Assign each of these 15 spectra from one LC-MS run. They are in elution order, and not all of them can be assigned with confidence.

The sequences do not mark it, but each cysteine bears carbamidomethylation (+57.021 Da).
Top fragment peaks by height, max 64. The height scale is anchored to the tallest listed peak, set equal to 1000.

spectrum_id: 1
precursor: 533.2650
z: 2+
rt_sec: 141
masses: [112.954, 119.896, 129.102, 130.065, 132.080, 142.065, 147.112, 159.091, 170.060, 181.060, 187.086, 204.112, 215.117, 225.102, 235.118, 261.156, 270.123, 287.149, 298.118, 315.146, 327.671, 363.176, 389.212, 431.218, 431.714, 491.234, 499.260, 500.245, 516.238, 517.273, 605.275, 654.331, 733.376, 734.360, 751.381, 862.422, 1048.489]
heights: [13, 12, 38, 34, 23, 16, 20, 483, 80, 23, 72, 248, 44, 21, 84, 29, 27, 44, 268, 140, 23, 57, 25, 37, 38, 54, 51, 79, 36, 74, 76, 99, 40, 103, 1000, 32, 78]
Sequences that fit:
#1 WQPHQQNK (prob. 0.99)
Intensity explained: 78%
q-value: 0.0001
Fragment annotation: 147.112 = y1 | 261.156 = y2 | 389.212 = y3 | 517.273 = y4 | 654.331 = y5 | 327.671 = y5++ | 751.381 = y6 | 315.146 = b2 | 129.102 = y1-H2O | 499.260 = y4-H2O | 500.245 = y4-NH3 | 734.360 = y6-NH3 | 862.422 = y7-NH3 | 431.714 = y7-NH3++ | 298.118 = b2-NH3 | 287.149 = a2 | 235.118 = internal-PH | 363.176 = internal-QPH | 491.234 = internal-QPHQ | 605.275 = internal-PHQQN | 159.091 = imm(W)

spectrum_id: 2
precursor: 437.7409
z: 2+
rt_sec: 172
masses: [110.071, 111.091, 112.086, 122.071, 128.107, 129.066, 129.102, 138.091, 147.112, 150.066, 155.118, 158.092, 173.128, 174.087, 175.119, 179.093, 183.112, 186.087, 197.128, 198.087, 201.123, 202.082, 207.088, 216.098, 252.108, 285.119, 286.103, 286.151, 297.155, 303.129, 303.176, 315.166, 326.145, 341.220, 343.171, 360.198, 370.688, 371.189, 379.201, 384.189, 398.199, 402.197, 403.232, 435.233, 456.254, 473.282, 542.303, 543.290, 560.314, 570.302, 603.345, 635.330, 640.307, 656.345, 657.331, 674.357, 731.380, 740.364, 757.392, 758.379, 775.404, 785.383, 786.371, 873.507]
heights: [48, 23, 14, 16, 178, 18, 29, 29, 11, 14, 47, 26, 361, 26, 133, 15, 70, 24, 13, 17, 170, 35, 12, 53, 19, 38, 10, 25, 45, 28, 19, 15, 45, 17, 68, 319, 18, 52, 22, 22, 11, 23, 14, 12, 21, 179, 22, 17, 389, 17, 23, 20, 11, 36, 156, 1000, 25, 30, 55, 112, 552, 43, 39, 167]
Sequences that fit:
#1 VTNSLGQR (prob. 0.99)
Intensity explained: 80%
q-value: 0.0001
Fragment annotation: 175.119 = y1 | 303.176 = y2 | 360.198 = y3 | 473.282 = y4 | 560.314 = y5 | 674.357 = y6 | 775.404 = y7 | 201.123 = b2 | 315.166 = b3 | 402.197 = b4 | 158.092 = y1-NH3 | 286.151 = y2-NH3 | 343.171 = y3-NH3 | 456.254 = y4-NH3 | 542.303 = y5-H2O | 543.290 = y5-NH3 | 656.345 = y6-H2O | 657.331 = y6-NH3 | 757.392 = y7-H2O | 758.379 = y7-NH3 | 379.201 = y7-H2O++ | 183.112 = b2-H2O | 297.155 = b3-H2O | 384.189 = b4-H2O | 173.128 = a2 | 174.087 = internal-NS-CO | 186.087 = internal-GQ | 198.087 = internal-TN-H2O | 202.082 = internal-NS | 216.098 = internal-TN | 285.119 = internal-TNS-H2O | 303.129 = internal-TNS | 112.086 = imm(R-NH3)

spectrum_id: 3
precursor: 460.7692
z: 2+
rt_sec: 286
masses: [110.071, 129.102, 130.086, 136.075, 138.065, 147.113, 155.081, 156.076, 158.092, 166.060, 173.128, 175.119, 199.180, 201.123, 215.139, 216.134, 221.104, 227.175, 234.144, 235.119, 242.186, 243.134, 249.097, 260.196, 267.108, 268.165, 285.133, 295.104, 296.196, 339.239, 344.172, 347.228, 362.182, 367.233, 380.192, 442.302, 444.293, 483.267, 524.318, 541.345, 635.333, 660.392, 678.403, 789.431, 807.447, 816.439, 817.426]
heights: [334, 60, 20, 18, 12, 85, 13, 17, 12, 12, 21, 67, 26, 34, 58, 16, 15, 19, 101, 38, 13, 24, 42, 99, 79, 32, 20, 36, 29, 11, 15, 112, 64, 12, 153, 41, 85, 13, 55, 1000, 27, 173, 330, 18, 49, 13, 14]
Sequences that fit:
#1 LEHPGIVR (prob. 0.99)
Intensity explained: 70%
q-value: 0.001
Fragment annotation: 175.119 = y1 | 444.293 = y4 | 541.345 = y5 | 678.403 = y6 | 807.447 = y7 | 243.134 = b2 | 380.192 = b3 | 158.092 = y1-NH3 | 524.318 = y5-NH3 | 789.431 = y7-H2O | 362.182 = b3-H2O | 215.139 = a2 | 155.081 = internal-PG | 235.119 = internal-HP | 249.097 = internal-EH-H2O | 267.108 = internal-EH | 268.165 = internal-PGI | 367.233 = internal-PGIV | 110.071 = imm(H)

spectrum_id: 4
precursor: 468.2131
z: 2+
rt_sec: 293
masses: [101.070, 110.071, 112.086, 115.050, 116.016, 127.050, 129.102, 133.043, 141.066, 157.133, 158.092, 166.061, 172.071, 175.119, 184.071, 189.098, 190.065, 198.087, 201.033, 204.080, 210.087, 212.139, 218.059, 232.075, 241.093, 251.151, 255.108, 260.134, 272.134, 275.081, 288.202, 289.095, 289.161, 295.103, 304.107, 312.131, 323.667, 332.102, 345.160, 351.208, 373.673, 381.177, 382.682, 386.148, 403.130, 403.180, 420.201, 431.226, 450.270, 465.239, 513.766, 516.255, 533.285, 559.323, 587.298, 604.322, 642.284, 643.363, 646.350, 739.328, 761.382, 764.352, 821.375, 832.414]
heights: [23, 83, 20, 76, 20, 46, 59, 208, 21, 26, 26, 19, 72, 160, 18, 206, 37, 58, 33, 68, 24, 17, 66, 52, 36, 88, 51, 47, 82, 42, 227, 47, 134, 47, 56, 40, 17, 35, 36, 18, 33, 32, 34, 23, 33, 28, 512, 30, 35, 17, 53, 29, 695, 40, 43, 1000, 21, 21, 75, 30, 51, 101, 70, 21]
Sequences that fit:
#1 GGGCALMNR (prob. 0.99)
Intensity explained: 68%
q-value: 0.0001
Fragment annotation: 175.119 = y1 | 289.161 = y2 | 420.201 = y3 | 533.285 = y4 | 604.322 = y5 | 764.352 = y6 | 382.682 = y6++ | 821.375 = y7 | 115.050 = b2 | 172.071 = b3 | 332.102 = b4 | 158.092 = y1-NH3 | 272.134 = y2-NH3 | 516.255 = y4-NH3 | 587.298 = y5-NH3 | 304.107 = a4 | 190.065 = internal-GC-CO | 204.080 = internal-CA-CO | 218.059 = internal-GC | 232.075 = internal-CA | 275.081 = internal-GGC | 289.095 = internal-GCA | 345.160 = internal-CAL | 112.086 = imm(R-NH3) | 133.043 = imm(C(cam))

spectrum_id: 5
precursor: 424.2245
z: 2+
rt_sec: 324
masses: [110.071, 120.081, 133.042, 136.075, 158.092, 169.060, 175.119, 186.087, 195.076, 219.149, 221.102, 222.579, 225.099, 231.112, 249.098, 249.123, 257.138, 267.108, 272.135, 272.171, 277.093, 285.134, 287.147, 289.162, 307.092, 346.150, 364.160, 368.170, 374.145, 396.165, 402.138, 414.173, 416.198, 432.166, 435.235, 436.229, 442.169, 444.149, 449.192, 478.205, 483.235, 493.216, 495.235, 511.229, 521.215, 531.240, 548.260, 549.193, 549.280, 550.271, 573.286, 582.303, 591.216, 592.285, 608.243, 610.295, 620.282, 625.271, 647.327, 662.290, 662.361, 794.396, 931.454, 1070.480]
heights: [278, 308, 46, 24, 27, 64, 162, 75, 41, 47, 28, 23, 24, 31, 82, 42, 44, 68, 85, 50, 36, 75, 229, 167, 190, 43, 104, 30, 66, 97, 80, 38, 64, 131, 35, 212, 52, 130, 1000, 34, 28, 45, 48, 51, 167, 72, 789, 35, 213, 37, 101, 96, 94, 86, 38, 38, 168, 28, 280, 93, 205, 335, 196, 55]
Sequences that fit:
#1 GQLNYPR (prob. 0.90)
Intensity explained: 11%
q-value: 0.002
Fragment annotation: 175.119 = y1 | 272.171 = y2 | 435.235 = y3 | 549.280 = y4 | 662.361 = y5 | 186.087 = b2 | 169.060 = b2-NH3 | 158.092 = a2 | 136.075 = imm(Y)

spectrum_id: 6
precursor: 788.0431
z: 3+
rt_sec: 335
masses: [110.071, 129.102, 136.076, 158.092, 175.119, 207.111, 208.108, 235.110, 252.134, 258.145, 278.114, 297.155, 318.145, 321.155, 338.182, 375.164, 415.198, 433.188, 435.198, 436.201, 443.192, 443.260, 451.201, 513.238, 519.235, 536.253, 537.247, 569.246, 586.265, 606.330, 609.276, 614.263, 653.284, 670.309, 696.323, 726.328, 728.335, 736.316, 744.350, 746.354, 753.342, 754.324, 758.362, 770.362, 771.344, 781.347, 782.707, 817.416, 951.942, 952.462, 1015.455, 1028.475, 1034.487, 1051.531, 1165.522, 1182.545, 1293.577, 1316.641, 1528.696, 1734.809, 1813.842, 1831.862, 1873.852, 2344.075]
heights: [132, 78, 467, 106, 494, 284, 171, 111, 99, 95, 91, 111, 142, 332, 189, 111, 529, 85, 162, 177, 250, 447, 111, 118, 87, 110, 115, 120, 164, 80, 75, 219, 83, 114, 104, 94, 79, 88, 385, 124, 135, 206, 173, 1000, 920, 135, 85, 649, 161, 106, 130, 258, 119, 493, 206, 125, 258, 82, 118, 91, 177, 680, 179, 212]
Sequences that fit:
#1 QPAYAPTTTDHQPHPNYPAQK (prob. 0.90)
Intensity explained: 42%
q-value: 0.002
Fragment annotation: 443.260 = y4 | 606.330 = y5 | 817.416 = y7 | 1051.531 = y9 | 1316.641 = y11 | 1734.809 = y15 | 1831.862 = y16 | 951.942 = y17++ | 297.155 = b3 | 129.102 = y1-H2O | 258.145 = y2-NH3 | 1034.487 = y9-NH3 | 758.362 = y13-NH3++ | 1813.842 = y16-H2O | 208.108 = b2-H2O | 443.192 = b4-NH3 | 513.238 = b5-H2O | 1028.475 = b10-H2O | 1165.522 = b11-H2O | 1293.577 = b12-H2O | 696.323 = b13-NH3++ | 1528.696 = b14-NH3 | 375.164 = internal-PNY | 609.276 = internal-PHPNY | 653.284 = internal-PTTTDH | 110.071 = imm(H) | 136.076 = imm(Y)

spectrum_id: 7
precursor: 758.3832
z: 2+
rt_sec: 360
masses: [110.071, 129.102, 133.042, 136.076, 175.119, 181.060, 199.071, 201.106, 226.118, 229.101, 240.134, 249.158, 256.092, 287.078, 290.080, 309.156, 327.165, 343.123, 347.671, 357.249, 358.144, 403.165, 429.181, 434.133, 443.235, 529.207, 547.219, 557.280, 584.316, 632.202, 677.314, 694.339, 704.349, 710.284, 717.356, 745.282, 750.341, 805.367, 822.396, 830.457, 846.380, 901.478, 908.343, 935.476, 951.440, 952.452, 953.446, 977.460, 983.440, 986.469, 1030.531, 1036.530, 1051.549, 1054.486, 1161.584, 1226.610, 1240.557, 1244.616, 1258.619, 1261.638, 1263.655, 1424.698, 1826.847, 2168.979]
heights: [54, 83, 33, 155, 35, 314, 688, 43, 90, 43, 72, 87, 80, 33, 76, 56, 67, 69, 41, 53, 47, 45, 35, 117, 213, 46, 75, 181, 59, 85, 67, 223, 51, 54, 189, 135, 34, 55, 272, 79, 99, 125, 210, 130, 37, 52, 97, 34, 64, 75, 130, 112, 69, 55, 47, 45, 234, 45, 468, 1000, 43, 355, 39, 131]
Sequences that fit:
#1 KEPMEALNTAQGAR (prob. 0.99)
Intensity explained: 17%
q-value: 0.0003
Fragment annotation: 175.119 = y1 | 717.356 = y7 | 830.457 = y8 | 901.478 = y9 | 1030.531 = y10 | 1161.584 = y11 | 1258.619 = y12 | 694.339 = y13++ | 240.134 = b2-H2O

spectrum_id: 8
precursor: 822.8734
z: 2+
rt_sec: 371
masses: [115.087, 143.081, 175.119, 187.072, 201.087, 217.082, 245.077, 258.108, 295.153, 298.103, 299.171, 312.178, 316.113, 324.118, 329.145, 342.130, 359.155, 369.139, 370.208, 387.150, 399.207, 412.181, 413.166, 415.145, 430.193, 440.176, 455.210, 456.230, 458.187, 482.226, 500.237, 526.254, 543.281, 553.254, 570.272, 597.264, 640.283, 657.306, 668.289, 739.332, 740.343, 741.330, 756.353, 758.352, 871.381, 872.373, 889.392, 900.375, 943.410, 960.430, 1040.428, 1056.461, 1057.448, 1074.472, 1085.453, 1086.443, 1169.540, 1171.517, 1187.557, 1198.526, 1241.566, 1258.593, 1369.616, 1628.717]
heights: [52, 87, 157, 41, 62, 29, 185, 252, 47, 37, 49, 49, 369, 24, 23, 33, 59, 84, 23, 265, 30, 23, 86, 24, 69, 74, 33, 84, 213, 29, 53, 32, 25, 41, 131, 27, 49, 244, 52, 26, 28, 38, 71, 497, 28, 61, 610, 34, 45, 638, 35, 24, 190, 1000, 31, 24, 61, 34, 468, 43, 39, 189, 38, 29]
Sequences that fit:
#1 AADEALNAMTSNGSHR (prob. 0.99)
Intensity explained: 88%
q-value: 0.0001
Fragment annotation: 175.119 = y1 | 312.178 = y2 | 399.207 = y3 | 456.230 = y4 | 570.272 = y5 | 657.306 = y6 | 758.352 = y7 | 889.392 = y8 | 960.430 = y9 | 1074.472 = y10 | 1187.557 = y11 | 1258.593 = y12 | 143.081 = b2 | 258.108 = b3 | 387.150 = b4 | 458.187 = b5 | 756.353 = b8 | 295.153 = y2-NH3 | 640.283 = y6-NH3 | 740.343 = y7-H2O | 741.330 = y7-NH3 | 871.381 = y8-H2O | 872.373 = y8-NH3 | 943.410 = y9-NH3 | 1056.461 = y10-H2O | 1169.540 = y11-H2O | 1241.566 = y12-NH3 | 1369.616 = y13-H2O | 369.139 = b4-H2O | 440.176 = b5-H2O | 668.289 = b7-NH3 | 115.087 = a2 | 359.155 = a4 | 430.193 = a5 | 187.072 = internal-AD | 201.087 = internal-EA | 217.082 = internal-DE-CO | 245.077 = internal-DE | 298.103 = internal-ADE-H2O | 299.171 = internal-ALN | 316.113 = internal-ADE | 370.208 = internal-ALNA

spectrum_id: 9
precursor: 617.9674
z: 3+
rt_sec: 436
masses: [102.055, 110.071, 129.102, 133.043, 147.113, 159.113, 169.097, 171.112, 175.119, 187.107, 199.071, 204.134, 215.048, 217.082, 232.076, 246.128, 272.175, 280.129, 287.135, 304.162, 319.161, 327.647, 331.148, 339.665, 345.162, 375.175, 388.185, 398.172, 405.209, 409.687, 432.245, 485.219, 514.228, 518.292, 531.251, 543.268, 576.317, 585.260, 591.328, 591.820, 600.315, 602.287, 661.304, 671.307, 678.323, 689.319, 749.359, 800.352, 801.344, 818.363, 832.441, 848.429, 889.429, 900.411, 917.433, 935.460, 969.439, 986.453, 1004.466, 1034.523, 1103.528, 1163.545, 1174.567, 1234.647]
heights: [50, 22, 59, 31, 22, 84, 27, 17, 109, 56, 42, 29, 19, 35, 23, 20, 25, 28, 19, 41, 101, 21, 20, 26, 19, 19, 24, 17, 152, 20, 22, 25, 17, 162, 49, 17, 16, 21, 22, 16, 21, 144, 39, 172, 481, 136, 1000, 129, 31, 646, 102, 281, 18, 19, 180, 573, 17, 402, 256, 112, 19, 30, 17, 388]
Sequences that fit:
#1 KGSSGNASEVSVACLTER (prob. 0.99)
Intensity explained: 83%
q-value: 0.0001
Fragment annotation: 175.119 = y1 | 304.162 = y2 | 405.209 = y3 | 518.292 = y4 | 678.323 = y5 | 339.665 = y5++ | 749.359 = y6 | 848.429 = y7 | 935.460 = y8 | 1034.523 = y9 | 531.251 = b6 | 602.287 = b7 | 689.319 = b8 | 345.162 = b8++ | 818.363 = b9 | 409.687 = b9++ | 917.433 = b10 | 1004.466 = b11 | 1103.528 = b12 | 1174.567 = b13 | 287.135 = y2-NH3 | 388.185 = y3-NH3 | 169.097 = b2-NH3 | 514.228 = b6-NH3 | 585.260 = b7-NH3 | 671.307 = b8-H2O | 800.352 = b9-H2O | 900.411 = b10-NH3 | 986.453 = b11-H2O | 543.268 = b12-H2O++ | 159.113 = internal-VS-CO | 171.112 = internal-VA | 187.107 = internal-VS | 199.071 = internal-SE-H2O | 217.082 = internal-SE | 232.076 = internal-AC | 102.055 = imm(E) | 133.043 = imm(C(cam))

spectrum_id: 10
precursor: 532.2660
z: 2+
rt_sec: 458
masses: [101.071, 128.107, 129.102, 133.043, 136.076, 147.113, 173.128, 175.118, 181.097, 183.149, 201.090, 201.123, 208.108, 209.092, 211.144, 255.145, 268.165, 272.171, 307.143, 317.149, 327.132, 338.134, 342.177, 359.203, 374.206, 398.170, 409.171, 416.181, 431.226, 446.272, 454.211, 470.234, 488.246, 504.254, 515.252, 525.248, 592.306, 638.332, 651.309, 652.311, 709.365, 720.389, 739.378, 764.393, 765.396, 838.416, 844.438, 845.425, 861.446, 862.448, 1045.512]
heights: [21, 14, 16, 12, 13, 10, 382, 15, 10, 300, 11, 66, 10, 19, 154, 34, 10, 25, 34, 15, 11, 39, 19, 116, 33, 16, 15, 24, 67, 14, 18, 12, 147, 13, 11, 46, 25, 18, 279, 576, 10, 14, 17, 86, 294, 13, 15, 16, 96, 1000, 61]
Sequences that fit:
#1 QPEAIAFCK (prob. 0.90)
Intensity explained: 8%
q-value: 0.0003
Fragment annotation: 147.113 = y1 | 307.143 = y2 | 454.211 = y3 | 525.248 = y4 | 638.332 = y5 | 709.365 = y6 | 838.416 = y7 | 129.102 = y1-H2O | 208.108 = b2-H2O | 209.092 = b2-NH3 | 338.134 = b3-NH3 | 409.171 = b4-NH3 | 592.306 = b6-H2O | 739.378 = b7-H2O | 101.071 = a1 | 133.043 = imm(C(cam))

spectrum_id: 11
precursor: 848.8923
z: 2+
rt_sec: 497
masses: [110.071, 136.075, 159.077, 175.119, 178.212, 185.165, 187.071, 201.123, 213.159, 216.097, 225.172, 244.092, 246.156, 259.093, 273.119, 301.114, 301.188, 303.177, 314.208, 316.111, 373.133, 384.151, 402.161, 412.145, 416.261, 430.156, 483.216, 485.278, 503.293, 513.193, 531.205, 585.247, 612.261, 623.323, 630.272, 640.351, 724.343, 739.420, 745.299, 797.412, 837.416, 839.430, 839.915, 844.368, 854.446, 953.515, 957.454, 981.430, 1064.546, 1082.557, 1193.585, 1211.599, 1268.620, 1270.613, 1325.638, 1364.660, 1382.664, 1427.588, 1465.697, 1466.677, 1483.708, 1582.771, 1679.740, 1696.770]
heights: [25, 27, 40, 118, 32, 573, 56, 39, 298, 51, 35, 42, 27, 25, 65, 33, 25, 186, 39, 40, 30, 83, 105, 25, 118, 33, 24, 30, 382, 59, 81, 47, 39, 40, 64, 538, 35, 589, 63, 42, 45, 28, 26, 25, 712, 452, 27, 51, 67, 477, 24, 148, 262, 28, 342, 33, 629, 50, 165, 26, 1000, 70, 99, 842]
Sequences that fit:
#1 RLPTEAEWEYSCR (prob. 0.90)
Intensity explained: 11%
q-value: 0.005
Fragment annotation: 175.119 = y1 | 585.247 = y4 | 1427.588 = y11 | 797.412 = b7 | 1696.770 = precursor | 136.075 = imm(Y)

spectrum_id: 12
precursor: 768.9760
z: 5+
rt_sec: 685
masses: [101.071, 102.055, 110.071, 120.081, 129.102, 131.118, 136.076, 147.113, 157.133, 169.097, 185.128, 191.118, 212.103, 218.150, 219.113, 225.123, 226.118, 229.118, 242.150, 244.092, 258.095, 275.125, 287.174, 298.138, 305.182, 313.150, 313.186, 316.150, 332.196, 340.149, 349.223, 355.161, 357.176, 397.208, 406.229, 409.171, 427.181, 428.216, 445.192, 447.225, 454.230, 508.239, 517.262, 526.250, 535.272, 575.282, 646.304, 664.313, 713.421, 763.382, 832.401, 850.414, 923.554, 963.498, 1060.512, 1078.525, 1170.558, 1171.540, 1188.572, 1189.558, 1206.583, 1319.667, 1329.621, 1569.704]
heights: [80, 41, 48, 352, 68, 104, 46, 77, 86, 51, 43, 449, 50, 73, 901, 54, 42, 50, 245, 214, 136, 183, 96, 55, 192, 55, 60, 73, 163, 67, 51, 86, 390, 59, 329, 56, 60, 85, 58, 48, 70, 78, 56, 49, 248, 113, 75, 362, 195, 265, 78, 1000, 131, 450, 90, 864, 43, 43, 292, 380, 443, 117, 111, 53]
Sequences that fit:
#1 HHPSNKEEEGLANGSAAEPAMPNTYGVEPLPQEVLK (prob. 0.60)
Fragment annotation: 147.113 = y1 | 713.421 = y6 | 923.554 = y8 | 275.125 = b2 | 1329.621 = b12 | 129.102 = y1-H2O | 1569.704 = b15-H2O | 101.071 = imm(Q) | 102.055 = imm(E) | 110.071 = imm(H) | 136.076 = imm(Y)

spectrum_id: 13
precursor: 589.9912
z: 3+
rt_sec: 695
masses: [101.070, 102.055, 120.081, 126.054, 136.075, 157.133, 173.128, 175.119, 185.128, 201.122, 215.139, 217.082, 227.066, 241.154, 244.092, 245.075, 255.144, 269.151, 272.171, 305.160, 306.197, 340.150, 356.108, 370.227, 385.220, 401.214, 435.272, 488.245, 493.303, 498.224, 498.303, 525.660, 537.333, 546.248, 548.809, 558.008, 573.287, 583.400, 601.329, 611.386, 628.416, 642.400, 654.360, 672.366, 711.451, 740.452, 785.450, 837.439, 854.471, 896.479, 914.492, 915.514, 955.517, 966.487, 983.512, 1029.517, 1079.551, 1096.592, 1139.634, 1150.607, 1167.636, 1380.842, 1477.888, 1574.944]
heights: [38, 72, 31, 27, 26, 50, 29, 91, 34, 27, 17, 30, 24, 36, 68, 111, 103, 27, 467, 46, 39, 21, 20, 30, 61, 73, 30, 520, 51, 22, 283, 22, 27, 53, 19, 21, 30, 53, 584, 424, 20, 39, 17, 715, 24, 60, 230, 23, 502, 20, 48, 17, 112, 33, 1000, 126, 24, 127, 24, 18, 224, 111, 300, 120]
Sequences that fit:
#1 RVELLQDELALSEPR (prob. 0.99)
Intensity explained: 84%
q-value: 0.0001
Fragment annotation: 175.119 = y1 | 272.171 = y2 | 401.214 = y3 | 488.245 = y4 | 601.329 = y5 | 672.366 = y6 | 785.450 = y7 | 914.492 = y8 | 1029.517 = y9 | 385.220 = b3 | 498.303 = b4 | 611.386 = b5 | 306.197 = b5++ | 370.227 = b6++ | 854.471 = b7 | 983.512 = b8 | 1096.592 = b9 | 1167.636 = b10 | 255.144 = y2-NH3 | 654.360 = y6-H2O | 896.479 = y8-H2O | 120.081 = b2-NH3++ | 837.439 = b7-NH3 | 966.487 = b8-NH3 | 1150.607 = b10-NH3 | 955.517 = a8 | 1139.634 = a10 | 157.133 = internal-LA-CO | 173.128 = internal-LS-CO | 185.128 = internal-LA | 201.122 = internal-LS | 217.082 = internal-SE | 227.066 = internal-DE-H2O | 244.092 = internal-QD | 245.075 = internal-DE | 101.070 = imm(Q) | 102.055 = imm(E)

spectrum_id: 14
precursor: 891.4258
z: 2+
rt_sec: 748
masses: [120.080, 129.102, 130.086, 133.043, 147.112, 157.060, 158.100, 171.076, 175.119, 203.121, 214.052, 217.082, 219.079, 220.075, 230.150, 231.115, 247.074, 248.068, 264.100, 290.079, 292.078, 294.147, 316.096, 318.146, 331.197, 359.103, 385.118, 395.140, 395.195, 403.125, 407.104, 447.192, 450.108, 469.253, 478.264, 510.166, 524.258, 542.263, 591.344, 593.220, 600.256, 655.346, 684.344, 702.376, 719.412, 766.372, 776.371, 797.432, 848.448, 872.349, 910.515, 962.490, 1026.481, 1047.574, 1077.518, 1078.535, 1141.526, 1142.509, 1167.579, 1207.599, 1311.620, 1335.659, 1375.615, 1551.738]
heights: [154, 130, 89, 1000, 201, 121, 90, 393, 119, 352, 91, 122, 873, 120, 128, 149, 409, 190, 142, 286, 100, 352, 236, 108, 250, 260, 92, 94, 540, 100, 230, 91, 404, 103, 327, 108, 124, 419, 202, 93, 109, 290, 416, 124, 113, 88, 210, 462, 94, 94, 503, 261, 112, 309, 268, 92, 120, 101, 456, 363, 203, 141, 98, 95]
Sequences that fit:
#1 MVSEQCHLLSQFFR (prob. 0.99)
Intensity explained: 32%
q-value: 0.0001
Fragment annotation: 175.119 = y1 | 469.253 = y3 | 684.344 = y5 | 797.432 = y6 | 910.515 = y7 | 1047.574 = y8 | 1207.599 = y9 | 1335.659 = y10 | 1551.738 = y12 | 776.371 = y12++ | 231.115 = b2 | 318.146 = b3 | 447.192 = b4 | 872.349 = b7 | 203.121 = a2 | 120.080 = imm(F) | 133.043 = imm(C(cam))

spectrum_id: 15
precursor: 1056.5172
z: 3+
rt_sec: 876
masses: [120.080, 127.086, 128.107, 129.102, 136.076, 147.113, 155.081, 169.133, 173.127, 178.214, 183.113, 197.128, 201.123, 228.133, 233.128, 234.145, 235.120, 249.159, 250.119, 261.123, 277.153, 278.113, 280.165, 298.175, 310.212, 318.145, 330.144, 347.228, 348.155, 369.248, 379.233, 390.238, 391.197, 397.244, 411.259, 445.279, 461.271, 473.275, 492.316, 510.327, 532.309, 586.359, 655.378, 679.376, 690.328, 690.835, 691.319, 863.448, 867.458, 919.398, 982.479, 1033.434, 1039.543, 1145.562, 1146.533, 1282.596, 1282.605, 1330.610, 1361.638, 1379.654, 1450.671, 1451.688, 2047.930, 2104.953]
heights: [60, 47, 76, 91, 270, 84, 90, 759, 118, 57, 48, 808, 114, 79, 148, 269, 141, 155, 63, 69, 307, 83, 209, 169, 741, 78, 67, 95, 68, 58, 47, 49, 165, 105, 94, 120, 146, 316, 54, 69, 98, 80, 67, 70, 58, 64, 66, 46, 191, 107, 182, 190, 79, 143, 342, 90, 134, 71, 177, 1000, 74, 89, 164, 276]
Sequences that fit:
#1 VTPVLYLNYGPYSSYAPHYDSTFANISK (prob. 0.99)
Intensity explained: 85%
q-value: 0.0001
Fragment annotation: 147.113 = y1 | 234.145 = y2 | 347.228 = y3 | 461.271 = y4 | 532.309 = y5 | 679.376 = y6 | 867.458 = y8 | 982.479 = y9 | 1282.605 = y11 | 1379.654 = y12 | 690.328 = y12++ | 2047.930 = y18 | 2104.953 = y19 | 201.123 = b2 | 298.175 = b3 | 397.244 = b4 | 510.327 = b5 | 129.102 = y1-H2O | 1361.638 = y12-H2O | 183.113 = b2-H2O | 280.165 = b3-H2O | 379.233 = b4-H2O | 492.316 = b5-H2O | 655.378 = b6-H2O | 173.127 = a2 | 369.248 = a4 | 127.086 = internal-GP-CO | 155.081 = internal-GP | 169.133 = internal-PV-CO | 197.128 = internal-PV | 228.133 = internal-LN | 233.128 = internal-PY-CO | 235.120 = internal-PH | 249.159 = internal-LY-CO | 250.119 = internal-NY-CO | 261.123 = internal-PY | 277.153 = internal-LY | 278.113 = internal-NY | 310.212 = internal-PVL | 318.145 = internal-YGP | 330.144 = internal-PYS-H2O | 348.155 = internal-PYS | 390.238 = internal-LYL | 391.197 = internal-YLN | 411.259 = internal-TPVL | 473.275 = internal-PVLY | 586.359 = internal-PVLYL | 120.080 = imm(F) | 136.076 = imm(Y) | 690.835 = y12++ M+1

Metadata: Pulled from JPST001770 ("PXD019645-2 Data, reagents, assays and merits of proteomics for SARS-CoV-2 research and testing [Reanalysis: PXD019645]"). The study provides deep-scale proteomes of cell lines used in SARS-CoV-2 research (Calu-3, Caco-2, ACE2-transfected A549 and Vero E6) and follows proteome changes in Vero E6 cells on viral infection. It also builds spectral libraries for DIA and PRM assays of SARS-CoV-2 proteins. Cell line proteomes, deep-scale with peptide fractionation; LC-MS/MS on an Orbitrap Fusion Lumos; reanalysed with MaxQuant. Protein cleavage by trypsin. Acquired on Orbitrap Fusion Lumos.